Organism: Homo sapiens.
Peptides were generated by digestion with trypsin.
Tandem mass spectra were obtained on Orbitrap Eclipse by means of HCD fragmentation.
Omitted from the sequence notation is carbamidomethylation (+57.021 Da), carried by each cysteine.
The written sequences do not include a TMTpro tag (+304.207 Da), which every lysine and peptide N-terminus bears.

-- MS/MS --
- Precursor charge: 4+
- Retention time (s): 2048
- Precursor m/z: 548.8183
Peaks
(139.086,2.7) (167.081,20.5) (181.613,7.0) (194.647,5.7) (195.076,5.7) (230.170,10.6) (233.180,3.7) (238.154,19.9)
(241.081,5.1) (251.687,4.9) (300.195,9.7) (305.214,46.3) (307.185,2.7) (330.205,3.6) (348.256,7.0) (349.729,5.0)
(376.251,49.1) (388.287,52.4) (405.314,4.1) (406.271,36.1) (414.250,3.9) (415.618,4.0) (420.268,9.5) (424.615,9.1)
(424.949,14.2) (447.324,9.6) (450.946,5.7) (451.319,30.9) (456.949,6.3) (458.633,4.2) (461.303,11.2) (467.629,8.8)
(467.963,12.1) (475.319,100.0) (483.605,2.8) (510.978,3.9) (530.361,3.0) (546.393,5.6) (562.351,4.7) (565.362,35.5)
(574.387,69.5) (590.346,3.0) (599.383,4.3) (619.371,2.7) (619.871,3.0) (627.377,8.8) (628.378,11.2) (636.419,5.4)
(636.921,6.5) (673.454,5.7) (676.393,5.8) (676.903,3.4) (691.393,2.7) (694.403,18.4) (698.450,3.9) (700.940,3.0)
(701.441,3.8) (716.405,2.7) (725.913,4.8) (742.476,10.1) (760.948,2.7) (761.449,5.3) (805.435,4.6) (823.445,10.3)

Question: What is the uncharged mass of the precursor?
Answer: From (m/z − 1.00728) × 4 we get 2191.244 Da.

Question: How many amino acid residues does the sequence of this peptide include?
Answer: The peptide has 11 residues.

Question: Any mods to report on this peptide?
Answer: Yes, it carries phosphorylation on S5.

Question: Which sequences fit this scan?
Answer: AVVVS(ph)PKEENK
Est. probability: 99%

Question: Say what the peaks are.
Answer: whole tag (305.214), a1 (348.256), b1 (376.251), a2 (447.324), y1 (451.319), b2 (475.319), internal-PK (530.361), a3 (546.393), internal-KE (562.351), y2 (565.362), b3 (574.387), y5-H2O++ (619.371), y5-H2O++ isotope (619.871), y5++ (628.378), b7-H3PO4++ (636.419), b7-H3PO4++ isotope (636.921), b4 (673.454), y3-H2O (676.393), y6++ (676.903), internal-KEE (691.393), y3 (694.403), b8-H3PO4++ (700.940), b8-H3PO4++ isotope (701.441), b5-H3PO4 (742.476), y8-H3PO4++ (760.948), y4-H2O (805.435), y4 (823.445)